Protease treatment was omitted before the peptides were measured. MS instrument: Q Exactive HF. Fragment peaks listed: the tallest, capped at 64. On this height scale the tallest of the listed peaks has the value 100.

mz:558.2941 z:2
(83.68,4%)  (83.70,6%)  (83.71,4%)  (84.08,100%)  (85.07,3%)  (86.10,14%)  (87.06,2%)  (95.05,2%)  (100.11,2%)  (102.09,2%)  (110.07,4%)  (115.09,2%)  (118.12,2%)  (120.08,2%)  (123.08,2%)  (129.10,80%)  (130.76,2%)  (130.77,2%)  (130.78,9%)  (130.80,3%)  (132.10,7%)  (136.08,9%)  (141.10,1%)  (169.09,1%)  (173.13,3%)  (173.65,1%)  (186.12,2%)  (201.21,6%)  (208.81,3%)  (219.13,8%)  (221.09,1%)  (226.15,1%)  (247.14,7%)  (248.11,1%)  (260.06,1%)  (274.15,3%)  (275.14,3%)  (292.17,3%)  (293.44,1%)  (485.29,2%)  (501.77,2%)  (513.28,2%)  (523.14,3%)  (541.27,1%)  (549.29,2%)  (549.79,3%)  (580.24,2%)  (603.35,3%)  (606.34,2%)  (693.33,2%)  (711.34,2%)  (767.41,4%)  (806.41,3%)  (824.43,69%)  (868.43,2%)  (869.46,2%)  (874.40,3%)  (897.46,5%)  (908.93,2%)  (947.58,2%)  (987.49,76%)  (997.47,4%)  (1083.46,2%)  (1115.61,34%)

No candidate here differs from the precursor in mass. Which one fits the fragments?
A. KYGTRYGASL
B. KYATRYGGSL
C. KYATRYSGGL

Best fit: A
In terms of matched b and y ions, the counts are 8 for A, 6 for B and 4 for C.

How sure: confident, 99%
Marked peaks:
  132.10 y1
  219.13 y2
  767.41 y7
  824.43 y8
  987.49 y9
  292.17 b2
  606.34 b5
  897.46 b8
  806.41 y8-H2O
  274.15 b2-H2O
  275.14 b2-NH3
  549.29 precursor-H2O++
  84.08 immonium K-NH3
  86.10 immonium L/I
  136.08 immonium Y